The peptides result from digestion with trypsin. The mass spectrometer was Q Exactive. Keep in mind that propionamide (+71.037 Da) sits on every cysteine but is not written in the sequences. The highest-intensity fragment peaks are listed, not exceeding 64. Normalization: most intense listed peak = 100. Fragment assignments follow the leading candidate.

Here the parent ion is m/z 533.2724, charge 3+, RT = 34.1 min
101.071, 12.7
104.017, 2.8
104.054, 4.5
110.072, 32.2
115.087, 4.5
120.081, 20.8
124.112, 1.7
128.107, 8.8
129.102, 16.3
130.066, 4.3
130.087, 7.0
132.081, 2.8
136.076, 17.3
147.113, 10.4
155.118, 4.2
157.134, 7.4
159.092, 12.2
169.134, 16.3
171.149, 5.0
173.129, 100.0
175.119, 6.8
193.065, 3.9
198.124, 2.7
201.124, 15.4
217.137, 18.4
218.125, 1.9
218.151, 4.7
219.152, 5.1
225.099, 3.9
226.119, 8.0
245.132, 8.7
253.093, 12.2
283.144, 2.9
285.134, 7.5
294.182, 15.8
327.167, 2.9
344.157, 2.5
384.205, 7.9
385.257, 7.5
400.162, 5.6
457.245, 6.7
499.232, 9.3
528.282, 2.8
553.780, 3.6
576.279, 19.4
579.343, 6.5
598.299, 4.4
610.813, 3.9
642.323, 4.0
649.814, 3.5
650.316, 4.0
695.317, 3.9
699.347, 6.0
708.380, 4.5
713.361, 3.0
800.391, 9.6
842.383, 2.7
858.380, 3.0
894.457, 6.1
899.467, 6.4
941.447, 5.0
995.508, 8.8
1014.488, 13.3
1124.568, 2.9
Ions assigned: 173.129 is a2+ | 110.072 is immonium H | 120.081 is immonium F | 576.279 is y10++ | 136.076 is immonium Y | 129.102 is y1-H2O+ | 294.182 is y2+ | 201.124 is b2+ | 1014.488 is y9+ | 253.093 is int(HD) | 147.113 is y1+ | 800.391 is y7+ | 499.232 is y9-NH3++ | 384.205 is int(VFH) | 285.134 is int(FH) | 130.087 is y1-NH3+ | 457.245 is y3+ | 899.467 is y8+ | 699.347 is b6+ | 400.162 is int(FHD) | 650.316 is y11++ 13C | 642.323 is y5+ | 225.099 is int(HD-CO) | 649.814 is y11++ | 713.361 is y6+ | 528.282 is y4+ | 344.157 is int(SANA)
What it could be:
1. TVVFHDVSANAYFK (0.99)
Calculated monoisotopic mass: 1596.7936 Da; Explained intensity: 63%; Backbone bonds with an ion: 12 of 13; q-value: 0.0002
Further peaks fit a co-eluting peptide: IMMPQTWEGHPLR (3+, m/z 532.60): 175.119 is y1+ | 245.132 is b2+ | 385.257 is y3+ | 708.380 is y6+ | 894.457 is y7+ | 995.508 is y8+